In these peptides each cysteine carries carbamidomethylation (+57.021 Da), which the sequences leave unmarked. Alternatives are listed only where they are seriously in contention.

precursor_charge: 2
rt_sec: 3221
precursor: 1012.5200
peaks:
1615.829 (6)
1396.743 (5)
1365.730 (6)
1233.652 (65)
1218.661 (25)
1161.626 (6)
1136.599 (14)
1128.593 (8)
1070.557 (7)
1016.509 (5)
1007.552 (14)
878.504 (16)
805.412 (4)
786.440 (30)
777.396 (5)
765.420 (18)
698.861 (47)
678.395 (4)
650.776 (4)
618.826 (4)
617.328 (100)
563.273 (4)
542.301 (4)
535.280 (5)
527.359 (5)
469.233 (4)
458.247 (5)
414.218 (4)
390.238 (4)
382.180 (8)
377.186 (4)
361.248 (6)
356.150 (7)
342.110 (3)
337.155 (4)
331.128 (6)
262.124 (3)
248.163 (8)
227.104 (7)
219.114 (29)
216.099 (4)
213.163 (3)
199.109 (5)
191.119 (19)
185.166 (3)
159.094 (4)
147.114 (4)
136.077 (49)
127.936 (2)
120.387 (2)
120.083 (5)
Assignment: GGQTKTFAPEEISAM[Oxidation]VLTK
Est. probability: 0.90
PTMs: oxidation on M15; Formula: C88H146N22O30S; Intensity explained: 54%; Protein match: Endoplasmic reticulum chaperone BiP (HSPA5, P11021); Location: 134-152; Species: Homo sapiens; Observed mass: 2023.025 Da; Order taken from the database: G1-A8, A14-V16
Explained peaks:
m/z 120.083: imm F
m/z 147.114: y1
m/z 185.166: VL-CO internal
m/z 191.119: FA-CO internal
m/z 199.109: PE-CO internal
m/z 213.163: VL internal
m/z 219.114: FA internal
m/z 227.104: PE internal
m/z 248.163: y2
m/z 356.150: PEE internal
m/z 361.248: y3
m/z 469.233: PEEI internal
m/z 617.328: y11 2+
m/z 678.395: y6
m/z 765.420: y7
m/z 878.504: y8
m/z 1007.552: y9
m/z 1136.599: y10
m/z 1233.652: y11

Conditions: Species: Homo sapiens. Fragmentation: HCD.